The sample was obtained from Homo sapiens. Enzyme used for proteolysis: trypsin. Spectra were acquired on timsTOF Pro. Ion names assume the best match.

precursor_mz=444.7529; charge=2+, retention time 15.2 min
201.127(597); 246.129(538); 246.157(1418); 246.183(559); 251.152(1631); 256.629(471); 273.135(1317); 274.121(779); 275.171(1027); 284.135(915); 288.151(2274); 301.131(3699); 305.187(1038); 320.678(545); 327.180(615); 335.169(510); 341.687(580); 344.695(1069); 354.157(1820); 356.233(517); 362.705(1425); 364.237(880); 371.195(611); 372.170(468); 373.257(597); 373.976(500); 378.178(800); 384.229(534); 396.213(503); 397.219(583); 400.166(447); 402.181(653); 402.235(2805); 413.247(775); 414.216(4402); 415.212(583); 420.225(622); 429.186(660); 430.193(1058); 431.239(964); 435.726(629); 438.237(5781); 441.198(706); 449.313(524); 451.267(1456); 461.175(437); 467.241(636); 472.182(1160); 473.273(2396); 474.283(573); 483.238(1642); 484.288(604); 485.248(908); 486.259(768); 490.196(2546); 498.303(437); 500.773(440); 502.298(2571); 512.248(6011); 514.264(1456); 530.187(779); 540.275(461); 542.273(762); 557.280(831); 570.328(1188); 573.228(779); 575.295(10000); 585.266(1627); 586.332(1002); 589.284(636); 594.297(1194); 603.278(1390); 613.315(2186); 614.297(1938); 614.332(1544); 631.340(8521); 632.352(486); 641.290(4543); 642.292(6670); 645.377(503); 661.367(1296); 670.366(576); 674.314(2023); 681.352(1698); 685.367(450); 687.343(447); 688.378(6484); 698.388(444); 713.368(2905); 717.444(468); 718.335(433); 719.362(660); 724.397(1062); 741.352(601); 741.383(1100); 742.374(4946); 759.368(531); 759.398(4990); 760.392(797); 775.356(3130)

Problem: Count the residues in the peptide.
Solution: 8 residues.

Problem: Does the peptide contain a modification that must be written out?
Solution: No modification to report.

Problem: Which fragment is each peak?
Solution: 275.171 is y3 +AGK; 438.237 is y4 +Y; 575.295 is y5 +H; 288.151 is y5^2+; 688.378 is y6 +I; 344.695 is y6^2+; 201.127 is b2 +SI; 451.267 is b4 +IH; 614.332 is b5 +Y; 685.367 is b6 +A; 420.225 is y4-H2O; 586.332 is a5; 364.237 is int IIH; 372.170 is int HYA; 414.216 is int IHY; 429.186 is int HYAG; 485.248 is int IHYA

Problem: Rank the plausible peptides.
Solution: {"SIIHYAGK": "99%"}

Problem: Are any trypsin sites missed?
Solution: Zero.

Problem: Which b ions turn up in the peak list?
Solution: b2, b4, b5 and b6.

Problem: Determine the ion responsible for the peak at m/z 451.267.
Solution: The ion observed at m/z 451.267 is b4. It represents the first 4 residues (SIIH), charge 1+.

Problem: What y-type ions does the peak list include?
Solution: y3, y4, y5 and y6.